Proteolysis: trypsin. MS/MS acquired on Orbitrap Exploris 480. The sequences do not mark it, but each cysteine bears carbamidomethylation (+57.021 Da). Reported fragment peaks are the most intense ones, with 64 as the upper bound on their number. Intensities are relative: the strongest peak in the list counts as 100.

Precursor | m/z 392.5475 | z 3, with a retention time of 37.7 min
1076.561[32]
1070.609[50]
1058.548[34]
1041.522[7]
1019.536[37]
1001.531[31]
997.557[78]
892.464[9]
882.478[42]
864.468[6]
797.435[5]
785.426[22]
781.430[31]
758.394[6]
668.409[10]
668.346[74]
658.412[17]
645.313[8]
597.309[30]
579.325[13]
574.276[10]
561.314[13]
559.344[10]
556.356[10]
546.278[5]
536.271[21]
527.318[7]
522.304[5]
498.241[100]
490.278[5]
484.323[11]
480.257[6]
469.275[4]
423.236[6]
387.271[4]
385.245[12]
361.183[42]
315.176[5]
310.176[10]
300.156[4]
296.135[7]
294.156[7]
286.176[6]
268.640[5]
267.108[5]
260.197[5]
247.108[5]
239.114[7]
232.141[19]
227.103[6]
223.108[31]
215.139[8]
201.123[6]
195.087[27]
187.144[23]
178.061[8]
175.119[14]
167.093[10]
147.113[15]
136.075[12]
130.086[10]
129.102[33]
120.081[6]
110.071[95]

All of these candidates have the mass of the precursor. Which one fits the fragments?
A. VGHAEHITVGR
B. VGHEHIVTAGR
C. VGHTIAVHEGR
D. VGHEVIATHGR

(C)

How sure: 0.99
Assignments:
110.07,Imm-H
129.10,a2
167.09,internal-GH-CO
175.12,y1
187.14,internal-TI-CO
195.09,internal-GH
215.14,internal-TI
232.14,y2
239.11,internal-HT
267.11,internal-HE
286.18,internal-TIA
294.16,b3
296.14,internal-GHT
361.18,y3
385.25,internal-TIAV
423.24,internal-HTIA
490.28,b5-H2O
498.24,y4
561.31,b6-H2O
579.33,b6
597.31,y5
668.35,y6
781.43,y7
797.44,b8-H2O
864.47,y8-H2O
882.48,y8
1019.54,y9
1058.55,y10-H2O
1076.56,y10